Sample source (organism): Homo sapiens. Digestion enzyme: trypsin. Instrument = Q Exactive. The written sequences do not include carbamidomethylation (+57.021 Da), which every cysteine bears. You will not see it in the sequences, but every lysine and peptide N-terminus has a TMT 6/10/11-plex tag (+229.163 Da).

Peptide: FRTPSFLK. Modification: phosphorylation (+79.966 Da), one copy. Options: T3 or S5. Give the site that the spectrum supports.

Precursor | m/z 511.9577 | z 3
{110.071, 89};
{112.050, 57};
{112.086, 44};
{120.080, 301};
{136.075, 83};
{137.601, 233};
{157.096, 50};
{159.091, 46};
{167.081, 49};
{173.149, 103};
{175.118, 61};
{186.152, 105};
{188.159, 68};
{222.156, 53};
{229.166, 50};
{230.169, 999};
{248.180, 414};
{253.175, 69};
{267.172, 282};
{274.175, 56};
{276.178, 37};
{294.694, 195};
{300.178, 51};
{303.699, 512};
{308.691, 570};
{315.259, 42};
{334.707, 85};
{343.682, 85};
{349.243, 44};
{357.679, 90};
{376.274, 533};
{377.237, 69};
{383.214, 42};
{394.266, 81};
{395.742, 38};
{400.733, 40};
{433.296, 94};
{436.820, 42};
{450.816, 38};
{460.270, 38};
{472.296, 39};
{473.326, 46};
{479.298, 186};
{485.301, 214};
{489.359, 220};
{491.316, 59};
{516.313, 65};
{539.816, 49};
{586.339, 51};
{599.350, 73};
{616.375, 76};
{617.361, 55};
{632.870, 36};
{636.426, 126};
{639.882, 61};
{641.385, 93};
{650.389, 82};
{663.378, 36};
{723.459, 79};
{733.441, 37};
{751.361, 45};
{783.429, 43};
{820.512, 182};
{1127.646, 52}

With the modification on T3 there is a fit to b(3)++ at 357.679, y(4) at 723.459 and y(5) at 820.512; with it on S5 there is not. site: T3 | peptide: FRT(ph)PSFLK.

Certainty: 0.99
Fragment annotation: y(1) at 376.274; y(2) at 489.359; y(3) at 636.426; y(4) at 723.459; y(5) at 820.512; y(5)+++ at 274.175; b(1) at 377.237; b(2)++ at 267.172; b(3)++ at 357.679; b(2)-NH3 at 516.313; b(3)-H3PO4 at 616.375; b(3)-H3PO4++ at 308.691; b(5)-H3PO4++ at 400.733; a(1) at 349.243; prec-H3PO4+++ at 479.298; imm(R-NH3) at 112.086; imm(F) at 120.080; cleaved tag at 230.169